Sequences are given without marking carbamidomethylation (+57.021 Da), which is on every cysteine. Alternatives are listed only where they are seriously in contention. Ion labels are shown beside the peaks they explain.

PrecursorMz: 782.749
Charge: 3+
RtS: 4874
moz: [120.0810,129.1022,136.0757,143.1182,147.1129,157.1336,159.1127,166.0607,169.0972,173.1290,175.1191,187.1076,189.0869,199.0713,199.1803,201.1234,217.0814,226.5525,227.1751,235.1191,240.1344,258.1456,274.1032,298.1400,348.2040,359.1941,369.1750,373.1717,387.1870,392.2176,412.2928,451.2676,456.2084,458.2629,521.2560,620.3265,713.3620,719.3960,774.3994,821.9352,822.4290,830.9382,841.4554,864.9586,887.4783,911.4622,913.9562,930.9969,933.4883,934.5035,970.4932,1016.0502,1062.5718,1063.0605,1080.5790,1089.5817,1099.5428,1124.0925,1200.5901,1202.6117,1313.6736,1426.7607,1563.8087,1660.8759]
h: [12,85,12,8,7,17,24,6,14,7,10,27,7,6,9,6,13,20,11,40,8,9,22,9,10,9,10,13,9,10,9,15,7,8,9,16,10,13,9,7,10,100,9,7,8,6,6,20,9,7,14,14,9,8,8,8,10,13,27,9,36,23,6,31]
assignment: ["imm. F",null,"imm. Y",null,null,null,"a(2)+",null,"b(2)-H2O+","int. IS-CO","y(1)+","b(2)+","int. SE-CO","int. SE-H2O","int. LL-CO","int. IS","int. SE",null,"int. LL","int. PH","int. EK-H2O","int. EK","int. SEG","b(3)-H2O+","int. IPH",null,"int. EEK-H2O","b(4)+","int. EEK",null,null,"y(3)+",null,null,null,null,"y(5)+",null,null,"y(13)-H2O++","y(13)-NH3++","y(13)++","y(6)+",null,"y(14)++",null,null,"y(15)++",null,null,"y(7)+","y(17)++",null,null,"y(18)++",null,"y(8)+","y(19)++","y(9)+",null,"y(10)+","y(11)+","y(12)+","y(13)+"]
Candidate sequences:
1. VSEGISIPHLLTEEKFDIYR (0.99)
Mods: none | Molecular formula: C107H168N26O33 | Monoisotopic mass: 2345.2267 Da | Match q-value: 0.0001 | Organism: Fervidobacterium pennivorans

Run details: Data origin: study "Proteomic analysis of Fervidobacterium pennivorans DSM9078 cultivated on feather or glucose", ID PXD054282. Organism(s): Fervidobacterium pennivorans DSM 9078. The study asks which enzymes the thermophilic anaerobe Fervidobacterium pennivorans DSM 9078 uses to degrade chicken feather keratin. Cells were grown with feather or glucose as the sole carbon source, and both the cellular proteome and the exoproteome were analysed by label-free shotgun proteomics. Recorded for this sample: strain: DSM 9078; genome: CP003260. For digestion, trypsin was used. The experiment used Orbitrap Exploris 480 as its mass spectrometer.